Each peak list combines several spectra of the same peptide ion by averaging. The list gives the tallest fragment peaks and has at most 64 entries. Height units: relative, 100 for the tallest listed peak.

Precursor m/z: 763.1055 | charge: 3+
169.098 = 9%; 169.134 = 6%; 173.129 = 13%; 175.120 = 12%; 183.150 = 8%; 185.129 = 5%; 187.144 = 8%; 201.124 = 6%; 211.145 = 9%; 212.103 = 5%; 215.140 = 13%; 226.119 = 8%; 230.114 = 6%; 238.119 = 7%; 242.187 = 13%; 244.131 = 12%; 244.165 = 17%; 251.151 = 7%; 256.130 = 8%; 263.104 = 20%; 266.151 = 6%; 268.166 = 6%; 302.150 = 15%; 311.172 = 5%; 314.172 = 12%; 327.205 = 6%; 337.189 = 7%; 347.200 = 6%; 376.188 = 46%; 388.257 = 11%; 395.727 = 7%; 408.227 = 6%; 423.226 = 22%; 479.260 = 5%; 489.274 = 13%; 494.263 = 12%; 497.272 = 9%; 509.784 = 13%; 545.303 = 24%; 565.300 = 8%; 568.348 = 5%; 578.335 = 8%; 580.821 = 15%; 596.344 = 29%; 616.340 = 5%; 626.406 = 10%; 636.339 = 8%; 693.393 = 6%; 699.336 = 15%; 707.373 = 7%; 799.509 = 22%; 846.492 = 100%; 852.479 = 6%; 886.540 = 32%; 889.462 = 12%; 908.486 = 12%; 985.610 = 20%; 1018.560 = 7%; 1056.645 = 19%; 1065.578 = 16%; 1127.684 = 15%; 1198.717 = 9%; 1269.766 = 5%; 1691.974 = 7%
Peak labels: 169.098 b2, 183.150 int(PL-CO), 185.129 int(LA), 211.145 int(PL), 226.119 int(SGV-H2O), 238.119 b3-H2O, 244.131 int(SGV), 256.130 b3, 268.166 int(AVP), 337.189 b4-H2O, 408.227 b5-H2O, 423.226 int(PPVE), 479.260 b6-H2O, 494.263 int(PPVEA), 497.272 b6, 565.300 int(PPVEAA), 568.348 a7, 578.335 b7-H2O, 596.344 b7, 693.393 b8, 799.509 y8, 846.492 y18^2, 886.540 y9, 985.610 y10, 1018.560 b11, 1056.645 y11, 1127.684 y12, 1198.717 y13, 1269.766 y14, 1691.974 y18
Top candidate: APSVAAVPPVEAAAAVSPLASGVKK
Certainty: 98%
Modifications: none
Intensity explained: 52%
Bonds covered: 12 of 24
Protein match: DNA translocase FtsK (ftsK, P46889)
Position in protein: 533-557
Protein's organism: Escherichia coli
Residues whose order the peaks leave open: A1-P2, V4-A6, P9-E11, P18-K25

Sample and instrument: Sample species: Escherichia coli. Ions fragmented via HCD.